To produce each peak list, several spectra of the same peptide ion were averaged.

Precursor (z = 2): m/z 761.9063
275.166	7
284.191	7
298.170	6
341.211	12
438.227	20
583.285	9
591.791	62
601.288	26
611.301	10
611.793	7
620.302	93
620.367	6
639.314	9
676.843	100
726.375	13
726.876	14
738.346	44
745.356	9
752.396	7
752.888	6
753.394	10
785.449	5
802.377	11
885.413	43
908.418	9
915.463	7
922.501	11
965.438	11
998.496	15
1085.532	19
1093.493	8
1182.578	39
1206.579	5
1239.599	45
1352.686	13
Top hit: AVLGPSLFHYYQK
How sure: 99%
Alternative assignments: -
Molecular formula: C74H107N17O18; Intensity explained: 91%; Bonds covered: 11 of 12; Residues whose order the peaks leave open: Q12-K13
Matched peaks:
m/z 275.166: y2
m/z 438.227: y3
m/z 601.288: y4
m/z 738.346: y5
m/z 885.413: y6
m/z 998.496: y7
m/z 1085.532: y8
m/z 1182.578: y9
m/z 591.791: y9^2
m/z 1239.599: y10
m/z 620.302: y10^2
m/z 1352.686: y11
m/z 676.843: y11^2
m/z 726.375: y12^2
m/z 284.191: b3
m/z 341.211: b4
m/z 785.449: b8
m/z 922.501: b9
m/z 583.285: y9-NH3^2
m/z 611.301: y10-H2O^2
m/z 611.793: y10-NH3^2
m/z 620.367: b7-H2O
m/z 752.888: prec-H2O^2
m/z 298.170: internal PSL
m/z 745.356: internal PSLFHY
m/z 726.876: y12^2 M+1
m/z 753.394: prec-H2O^2 M+1

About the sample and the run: Organism: Zea mays. How were the ions fragmented? By CID.